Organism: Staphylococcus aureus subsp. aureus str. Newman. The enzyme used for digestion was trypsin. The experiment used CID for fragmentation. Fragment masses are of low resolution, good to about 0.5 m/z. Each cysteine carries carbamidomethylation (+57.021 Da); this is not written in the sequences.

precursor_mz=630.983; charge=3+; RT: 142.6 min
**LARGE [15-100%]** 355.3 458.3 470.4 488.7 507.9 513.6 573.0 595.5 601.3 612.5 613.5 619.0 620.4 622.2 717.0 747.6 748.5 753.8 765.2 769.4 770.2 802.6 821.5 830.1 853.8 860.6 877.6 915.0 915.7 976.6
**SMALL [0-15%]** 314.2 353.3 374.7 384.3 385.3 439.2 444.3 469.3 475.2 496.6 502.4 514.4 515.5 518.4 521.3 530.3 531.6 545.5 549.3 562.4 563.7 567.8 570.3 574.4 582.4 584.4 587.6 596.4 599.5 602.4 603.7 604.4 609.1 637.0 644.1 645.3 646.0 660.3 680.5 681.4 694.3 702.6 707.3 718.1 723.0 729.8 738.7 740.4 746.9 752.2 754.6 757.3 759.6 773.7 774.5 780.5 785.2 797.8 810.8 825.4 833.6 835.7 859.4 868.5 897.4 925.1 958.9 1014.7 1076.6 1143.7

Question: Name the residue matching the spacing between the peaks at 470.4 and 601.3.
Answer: Subtraction gives 130.9, which matches the residue mass of methionine (M) (131.0).

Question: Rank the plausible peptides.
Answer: MTVAEVGNIVEFMDGLR(+10)
Confidence in the match: almost certain, 99%

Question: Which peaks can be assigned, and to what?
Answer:
877.6,y7
613.5,b6-H2O
748.5,y6
976.6,y8
601.3,y5
458.3,b9 2+
915.7,b9
470.4,y4
802.6,b8
507.9,b10 2+
830.1,y15 2+
355.3,y3
1014.7,b10
1143.7,b11
797.8,b15 2+
545.5,y9 2+
780.5,y14 2+
680.5,y12 2+
646.0,b12 2+
702.6,b13-H2O 2+

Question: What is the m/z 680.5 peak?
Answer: The signal at m/z 680.5 corresponds to y12 2+, namely the last 12 residues (VGNIVEFMDGLR), charge 2+.